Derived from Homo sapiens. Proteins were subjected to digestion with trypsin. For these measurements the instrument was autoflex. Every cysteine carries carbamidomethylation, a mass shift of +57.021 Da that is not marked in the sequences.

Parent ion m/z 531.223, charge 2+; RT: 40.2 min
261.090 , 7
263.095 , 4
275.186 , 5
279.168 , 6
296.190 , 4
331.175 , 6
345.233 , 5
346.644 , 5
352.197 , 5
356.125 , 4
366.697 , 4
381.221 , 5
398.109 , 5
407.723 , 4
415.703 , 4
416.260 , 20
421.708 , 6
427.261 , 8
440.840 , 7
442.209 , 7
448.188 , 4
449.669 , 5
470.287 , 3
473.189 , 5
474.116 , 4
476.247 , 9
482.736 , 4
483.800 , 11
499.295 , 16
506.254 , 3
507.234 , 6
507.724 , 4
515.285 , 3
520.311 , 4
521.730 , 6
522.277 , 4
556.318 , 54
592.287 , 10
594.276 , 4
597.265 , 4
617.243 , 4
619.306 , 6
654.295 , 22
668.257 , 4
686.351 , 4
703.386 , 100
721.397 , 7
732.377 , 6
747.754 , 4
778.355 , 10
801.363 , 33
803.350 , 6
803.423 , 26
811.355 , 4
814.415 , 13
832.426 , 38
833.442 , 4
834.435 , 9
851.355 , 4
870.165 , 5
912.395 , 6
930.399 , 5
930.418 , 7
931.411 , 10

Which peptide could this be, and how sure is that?
MEFGT[Phospho]AGLR (confidence 0.99)

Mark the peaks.
- 261.09: b2
- 352.20: y7-H3PO4^2
- 416.26: y4
- 499.30: y5-H3PO4
- 556.32: y6-H3PO4
- 654.30: y6
- 703.39: y7-H3PO4
- 801.36: y7
- 832.43: y8-H3PO4
- 912.40: y8-H2O
- 930.40: y8

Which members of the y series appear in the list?
y4, y6, y7 and y8.

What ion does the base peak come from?
The ion at m/z 703.386 is y7-H3PO4, corresponding to the last 7 residues (FGTAGLR), charge 1+ after loss of phosphoric acid.